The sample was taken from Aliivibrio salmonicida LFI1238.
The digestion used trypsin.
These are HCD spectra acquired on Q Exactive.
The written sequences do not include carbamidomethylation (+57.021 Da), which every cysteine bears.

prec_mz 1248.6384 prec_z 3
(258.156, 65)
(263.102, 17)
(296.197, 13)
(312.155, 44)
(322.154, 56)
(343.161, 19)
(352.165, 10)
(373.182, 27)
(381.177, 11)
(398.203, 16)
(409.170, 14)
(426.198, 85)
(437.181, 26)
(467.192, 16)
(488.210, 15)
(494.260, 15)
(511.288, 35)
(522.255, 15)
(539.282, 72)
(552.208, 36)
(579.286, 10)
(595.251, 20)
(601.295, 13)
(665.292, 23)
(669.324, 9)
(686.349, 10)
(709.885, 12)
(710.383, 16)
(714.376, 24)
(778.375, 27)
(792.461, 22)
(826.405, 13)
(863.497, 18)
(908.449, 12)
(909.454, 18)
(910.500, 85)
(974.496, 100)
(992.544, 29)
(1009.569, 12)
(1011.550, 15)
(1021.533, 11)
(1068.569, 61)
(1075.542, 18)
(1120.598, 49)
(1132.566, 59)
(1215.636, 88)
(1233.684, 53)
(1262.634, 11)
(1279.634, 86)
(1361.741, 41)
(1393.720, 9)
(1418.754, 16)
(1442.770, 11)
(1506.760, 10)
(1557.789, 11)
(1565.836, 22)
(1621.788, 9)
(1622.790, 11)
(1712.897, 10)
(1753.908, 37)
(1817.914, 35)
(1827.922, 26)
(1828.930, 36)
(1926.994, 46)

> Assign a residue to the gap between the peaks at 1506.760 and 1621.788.
The peaks are 115.028 apart, matching aspartate (D) with residue mass 115.027.

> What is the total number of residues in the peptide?
A total of 33 residues.

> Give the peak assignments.
mz,ion
322.154,y2 +M(ox)R
437.181,y3 +D
552.208,y4 +D
665.292,y5 +L
778.375,y6 +L
974.496,y8 +PV
1075.542,y9 +T
1132.566,y10 +G
1279.634,y11 +F
1506.760,y13 +NI
1621.788,y14 +D
1817.914,y16 +PV
909.454,y16 2+
792.461,b7
863.497,b8 +A
992.544,b9 +E
1120.598,b10 +Q
1233.684,b11 +I
1361.741,b12 +Q
1418.754,b13 +G
709.885,b13 2+
1565.836,b14 +F
1712.897,b15 +F
1827.922,b16 +D
1926.994,b17 +V
258.156,y2-CH4SO
373.182,y3-CH4SO
488.210,y4-CH4SO
601.295,y5-CH4SO
714.376,y6-CH4SO
381.177,y6-NH3 2+
910.500,y8-CH4SO
1011.550,y9-CH4SO
1068.569,y10-CH4SO
1215.636,y11-CH4SO
1442.770,y13-CH4SO
1557.789,y14-CH4SO
1753.908,y16-CH4SO
296.197,b3-H2O
263.102,internal-FD
312.155,internal-DVP
343.161,internal-DNI
352.165,internal-GFF
426.198,internal-PVDN
467.192,internal-GFFD
539.282,internal-PVDNI
686.349,internal-PVDNIF
710.383,b13 2+ M+1
1622.790,y14 M+1
1828.930,b16 M+1

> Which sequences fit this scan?
VLTIDLHAEQIQGFFDVPVDNIFGTPVLLDDM(ox)R
P(correct): 0.99